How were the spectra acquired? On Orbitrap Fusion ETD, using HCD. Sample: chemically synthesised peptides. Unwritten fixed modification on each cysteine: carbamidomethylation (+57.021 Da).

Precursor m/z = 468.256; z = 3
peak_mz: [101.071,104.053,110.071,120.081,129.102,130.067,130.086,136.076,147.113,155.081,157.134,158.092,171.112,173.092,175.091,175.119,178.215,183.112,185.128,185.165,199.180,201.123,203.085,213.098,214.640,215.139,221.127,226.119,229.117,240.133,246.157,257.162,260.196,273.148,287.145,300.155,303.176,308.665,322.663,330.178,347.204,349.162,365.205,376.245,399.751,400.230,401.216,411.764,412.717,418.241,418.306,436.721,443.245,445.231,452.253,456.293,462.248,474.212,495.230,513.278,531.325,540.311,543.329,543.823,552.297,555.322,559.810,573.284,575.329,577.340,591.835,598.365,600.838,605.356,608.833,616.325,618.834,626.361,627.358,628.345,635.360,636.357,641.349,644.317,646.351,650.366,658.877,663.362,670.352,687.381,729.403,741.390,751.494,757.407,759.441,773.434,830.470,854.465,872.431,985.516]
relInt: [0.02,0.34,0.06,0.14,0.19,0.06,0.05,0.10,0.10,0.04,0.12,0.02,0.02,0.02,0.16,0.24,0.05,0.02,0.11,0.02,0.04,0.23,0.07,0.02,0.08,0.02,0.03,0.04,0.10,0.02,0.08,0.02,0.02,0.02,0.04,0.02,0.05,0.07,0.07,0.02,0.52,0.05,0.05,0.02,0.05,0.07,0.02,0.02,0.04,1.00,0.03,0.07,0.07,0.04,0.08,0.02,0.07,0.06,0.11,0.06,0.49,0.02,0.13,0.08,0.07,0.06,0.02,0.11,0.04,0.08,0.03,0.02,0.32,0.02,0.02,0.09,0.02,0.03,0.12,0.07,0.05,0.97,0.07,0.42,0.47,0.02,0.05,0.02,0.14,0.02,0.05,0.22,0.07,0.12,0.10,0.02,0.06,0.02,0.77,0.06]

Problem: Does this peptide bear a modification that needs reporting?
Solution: Nope.

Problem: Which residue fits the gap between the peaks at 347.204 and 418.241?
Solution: Gap of 71.037 observed, consistent with residue mass 71.037 for alanine (A).

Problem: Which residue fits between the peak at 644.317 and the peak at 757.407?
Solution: Observed difference: 113.090. Matching residue: leucine or isoleucine (L/I). Residue mass: 113.084.

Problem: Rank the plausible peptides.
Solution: MADRVALDLATAR
Posterior probability: 0.99

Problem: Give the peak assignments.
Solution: y4 = 418.241 | y12²⁺ = 636.357 | b8 = 872.431 | y3 = 347.204 | y5 = 531.325 | y6 = 646.351 | b6 = 644.317 | immonium M = 104.053 | y11²⁺ = 600.838 | y1 = 175.119 | int LD-CO = 201.123 | a2 = 175.091 | y10²⁺ = 543.329 | y12-H2O²⁺ = 627.358 | b7 = 757.407 | int AL-CO = 157.134 | int AL = 185.128 | b5 = 573.284 | int LD = 229.117 | y7 = 759.441 | a6 = 616.325 | y2 = 246.157 | y10²⁺+i = 543.823 | b2 = 203.085 | y6-H2O = 628.345 | y4-H2O = 400.230 | p-H2O³⁺ = 462.248 | b6²⁺ = 322.663 | b8²⁺ = 436.721 | y8 = 830.470 | b4 = 474.212 | b9 = 985.516 | a7 = 729.403 | int AT-H2O = 155.081 | b5²⁺ = 287.145 | y11-H2O²⁺ = 591.835 | y1-NH3 = 158.092 | y5-H2O²⁺ = 257.162 | y4-NH3 = 401.216 | int ALD = 300.155 | int AT = 173.092 | int VA = 171.112 | y3-NH3 = 330.178

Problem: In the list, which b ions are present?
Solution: b2, b4, b5, b6, b7, b8 and b9.

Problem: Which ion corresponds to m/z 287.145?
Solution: m/z 287.145 corresponds to b5²⁺, i.e. the first 5 residues (MADRV), charge 2+.

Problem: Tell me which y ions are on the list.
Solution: y1, y2, y3, y4, y5, y6, y7, y8, y10, y11 and y12.